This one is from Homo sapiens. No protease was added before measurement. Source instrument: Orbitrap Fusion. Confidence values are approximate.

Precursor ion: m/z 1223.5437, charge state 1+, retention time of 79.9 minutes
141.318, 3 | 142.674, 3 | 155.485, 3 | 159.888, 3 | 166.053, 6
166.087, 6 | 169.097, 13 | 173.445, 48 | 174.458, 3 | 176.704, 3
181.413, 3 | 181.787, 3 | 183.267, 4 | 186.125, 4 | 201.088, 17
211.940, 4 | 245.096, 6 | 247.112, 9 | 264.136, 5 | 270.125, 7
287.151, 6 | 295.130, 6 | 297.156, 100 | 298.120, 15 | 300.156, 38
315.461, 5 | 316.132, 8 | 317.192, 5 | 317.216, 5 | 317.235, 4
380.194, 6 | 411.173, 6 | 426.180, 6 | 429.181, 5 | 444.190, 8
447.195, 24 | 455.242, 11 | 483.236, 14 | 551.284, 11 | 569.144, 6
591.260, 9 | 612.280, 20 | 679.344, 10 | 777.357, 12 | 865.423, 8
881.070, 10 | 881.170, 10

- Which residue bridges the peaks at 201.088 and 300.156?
  The gap amounts to 99.068; the matching residue is valine (V) at residue mass 99.068.

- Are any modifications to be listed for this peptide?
  Yep: oxidation on M4.

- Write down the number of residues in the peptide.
  Number of residues: 10.

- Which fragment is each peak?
  166.09 [y1], 295.13 [y2], 777.36 [y6], 201.09 [b2], 300.16 [b3], 447.20 [b4], 591.26 [y4-H2O], 551.28 [b6-CH4SO], 679.34 [b7-CH4SO], 865.42 [b8-CH4SO]

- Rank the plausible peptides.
  AEVM[Oxidation]PAQWEF 0.99

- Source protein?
  Glutamine synthetase (GLUL, P15104), residues 195 to 204.

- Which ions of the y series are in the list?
  y1, y2 and y6.

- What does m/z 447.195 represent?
  Ion b4 is the peak at m/z 447.195: the first 4 residues (AEVM), charge 1+.